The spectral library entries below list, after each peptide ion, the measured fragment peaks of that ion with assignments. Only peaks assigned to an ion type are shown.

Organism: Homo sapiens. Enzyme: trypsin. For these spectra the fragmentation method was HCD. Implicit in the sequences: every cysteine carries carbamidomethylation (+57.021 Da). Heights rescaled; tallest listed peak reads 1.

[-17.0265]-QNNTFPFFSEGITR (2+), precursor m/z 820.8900
[101.0715,0.10] "imm(Q)", [102.0555,0.08] "imm(E)", [120.0810,0.15] "imm(F)", [175.1191,0.24] "y1+"
[187.1441,0.05] "IT-CO internal", [189.0862,0.05] "SE-CO internal", [197.1285,0.05] "IT-H2O internal", [198.0872,0.09] "a2+"
[199.0718,0.06] "SE-H2O internal", [215.1394,0.06] "IT internal", [216.0979,0.06] "NT internal", [217.0818,0.14] "SE internal"
[217.1337,0.10] "FP-CO internal", [245.1283,0.09] "FP internal", [340.1237,0.09] "b3+", [423.1622,0.61] "b4-H2O+"
[441.1714,0.23] "b4+", [446.2731,0.12] "y4+", [662.3474,0.14] "y6+", [756.3632,0.06] "y13-H2O++"
[809.4147,0.14] "y7+", [1035.5164,0.05] "y9-H2O+", [1053.5369,1.00] "y9+", [1200.6039,0.07] "y10+"
Probability correct: 99%

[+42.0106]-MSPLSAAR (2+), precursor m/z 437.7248
[146.0628,0.18] "a1+", [157.0966,0.14] "SP-CO internal", [158.0919,0.02] "y1-NH3+", [174.0580,0.23] "b1+"
[175.1185,0.12] "y1+", [183.1487,0.21] "PL-CO internal", [185.0920,0.11] "SP internal", [211.1433,0.10] "PL internal"
[229.1293,0.02] "y2-NH3+", [233.0941,0.02] "a2+", [243.0792,0.02] "b2-H2O+", [246.1555,0.06] "y2+"
[259.1560,0.02] "y5++", [261.0891,0.07] "b2+", [280.1654,0.02] "SPL-H2O internal", [298.1744,0.06] "SPL internal"
[307.6836,0.68] "y6++", [317.1924,0.15] "y3+", [340.1304,0.17] "b3-H2O+", [342.1970,0.02] "y7-H2O++"
[351.1998,0.17] "y7++", [385.2043,0.02] "SPLS internal", [404.2239,1.00] "y4+", [428.7196,0.20] "precursor-H2O++"
[517.3085,0.77] "y5+", [597.3314,0.02] "y6-NH3+", [614.3605,0.74] "y6+", [701.3918,0.32] "y7+"
Probability correct: 99%

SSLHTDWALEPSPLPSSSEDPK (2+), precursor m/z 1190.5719
[110.0717,0.11] "imm(H)", [129.1026,0.10] "y1-H2O+", [147.1128,0.07] "y1+", [226.1546,0.14] "y2-H2O+"
[244.1658,1.00] "y2+", [354.1409,0.04] "HTD internal", [359.1942,0.04] "y3+", [397.2202,0.10] "a4+"
[425.2137,0.20] "b4+", [508.2552,0.03] "b5-H2O+", [526.2612,0.14] "b5+", [575.2687,0.05] "y5+"
[603.2262,0.28] "PSSSED internal", [623.2840,0.06] "b6-H2O+", [641.2899,0.27] "b6+", [662.3008,0.05] "y6+"
[799.3738,0.08] "a7+", [809.3640,0.07] "b7-H2O+", [827.3670,0.21] "b7+", [846.3854,0.32] "y8+"
[870.4084,0.04] "a8+", [880.3907,0.07] "b8-H2O+", [898.4032,0.31] "b8+", [983.5010,0.02] "a9+"
[993.4770,0.05] "b9-H2O+", [1011.4881,0.28] "b9+", [1046.9974,0.05] "y19++", [1056.5219,0.15] "y10+"
[1112.5339,0.05] "a10+", [1122.5193,0.08] "b10-H2O+", [1140.5347,0.60] "b10+", [1181.5701,0.04] "precursor-H2O++"
[1182.0654,0.11] "precursor-NH3++", [1222.5907,0.05] "y12-H2O+", [1240.6045,0.71] "y12+", [1306.6134,0.02] "b12-H2O+"
[1324.6315,0.04] "b12+", [1351.6328,0.07] "y13-H2O+", [1369.6375,0.12] "y13+", [1482.7328,0.09] "y14+"
[1483.7290,0.09] "y14+ 13C", [1534.7477,0.08] "b14+", [1535.7422,0.10] "y15-H2O+", [1553.7622,0.08] "y15+"
[1739.8601,0.02] "y16+", [1955.9392,0.02] "y18+", [1956.9333,0.04] "y18+ 13C", [2136.9709,0.18] "b20+"
[2137.9817,0.28] "b20+ 13C"
Probability correct: 99%

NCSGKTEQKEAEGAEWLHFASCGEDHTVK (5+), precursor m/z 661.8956
[102.0548,0.35] "imm(E)", [110.0710,0.93] "imm(H)", [120.0804,0.38] "imm(F)", [129.1017,1.00] "y1-H2O+"
[130.0859,0.32] "y1-NH3+", [133.0424,0.31] "imm(C(cam))", [147.1121,0.36] "y1+", [159.0908,0.53] "imm(W)"
[173.0912,0.22] "EA-CO internal", [201.0859,0.21] "EA internal", [247.0845,0.20] "a2+", [275.0791,0.84] "b2+"
[300.1592,0.23] "y5++", [463.2034,0.30] "y12+++", [484.2863,0.27] "y4+", [599.3130,0.32] "y5+"
[625.7726,0.33] "y11++", [658.4935,0.50] "precursor-NH3^5", [658.6908,0.83] "precursor-NH3^5 13C", [658.8896,0.77] "precursor-NH3^5 13C2"
[659.0887,0.66] "precursor-NH3^5 13C3", [685.9733,0.37] "b18+++", [694.3021,0.73] "y12++", [715.3226,0.20] "y19+++"
[750.8452,0.25] "y13++", [785.3757,0.39] "y7+", [810.3466,0.23] "b15++", [810.8466,0.35] "b15++ 13C"
[843.8759,0.22] "y14++", [905.3751,0.22] "b8+", [908.4058,0.20] "y15++", [945.3999,0.24] "y8+"
[972.4301,0.42] "y17++", [1032.4375,0.20] "y9+", [1036.9532,0.22] "y18++", [1103.4664,0.28] "y10+"
Probability correct: 99%